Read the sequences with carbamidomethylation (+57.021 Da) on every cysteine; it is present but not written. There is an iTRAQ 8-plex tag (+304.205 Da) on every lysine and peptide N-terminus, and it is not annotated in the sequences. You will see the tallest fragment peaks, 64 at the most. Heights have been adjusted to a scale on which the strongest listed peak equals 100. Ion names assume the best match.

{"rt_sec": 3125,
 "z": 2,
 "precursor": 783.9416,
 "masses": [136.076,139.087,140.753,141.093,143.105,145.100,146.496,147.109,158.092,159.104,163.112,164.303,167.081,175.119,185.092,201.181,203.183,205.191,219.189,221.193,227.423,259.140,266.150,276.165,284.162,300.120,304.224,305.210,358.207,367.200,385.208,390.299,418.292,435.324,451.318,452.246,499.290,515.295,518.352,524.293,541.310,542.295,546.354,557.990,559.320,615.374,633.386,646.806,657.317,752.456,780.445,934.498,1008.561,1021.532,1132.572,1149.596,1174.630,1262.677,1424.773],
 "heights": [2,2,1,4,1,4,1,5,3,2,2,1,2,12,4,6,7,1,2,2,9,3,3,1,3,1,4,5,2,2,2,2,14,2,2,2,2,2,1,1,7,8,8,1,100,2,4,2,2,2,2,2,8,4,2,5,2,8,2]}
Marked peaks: y1 +R (175.119), y2 +T (276.165), y5 +PSV (559.320), y8 +FLD (934.498), y9 +S (1021.532), y10 +Q (1149.596), b1 +L (418.292), b2 +Q (546.354), b3 +S (633.386), b4 +F (780.445), b6 +LD (1008.561), y1-NH3 (158.092), y2-NH3 (259.140), y3-NH3 (358.207), y5-H2O (541.310), y5-NH3 (542.295), y6-NH3 (657.317), y7-H2O++ (385.208), y10-NH3 (1132.572), b3-H2O (615.374), b8-H2O (1174.630), a1 (390.299), a2 (518.352), a4 (752.456), PS-H2O internal (167.081), PS internal (185.092), PSV-H2O internal (266.150), PSV internal (284.162), DPS internal (300.120), intact tag (305.210)
Best candidate: LQSFLDPSVTR
Confidence in the match: 99%
Next best: none
Mods: only the fixed ones
Chemical formula: C63[13C]7H115N18[15N]O21
Explained intensity: 72%
Species: Capra hircus
Observed mass: 1565.869 Da
Order taken from the database: L5-D6, P7-V9

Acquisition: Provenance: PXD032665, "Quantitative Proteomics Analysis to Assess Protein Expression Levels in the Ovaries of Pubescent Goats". Sample: Capra hircus. Experimental condition: strain: Anhui white goat; material: ovary; itraq mix: prepubertal and pubertal ovaries. Digestion: trypsin. Recorded on Q Exactive HF.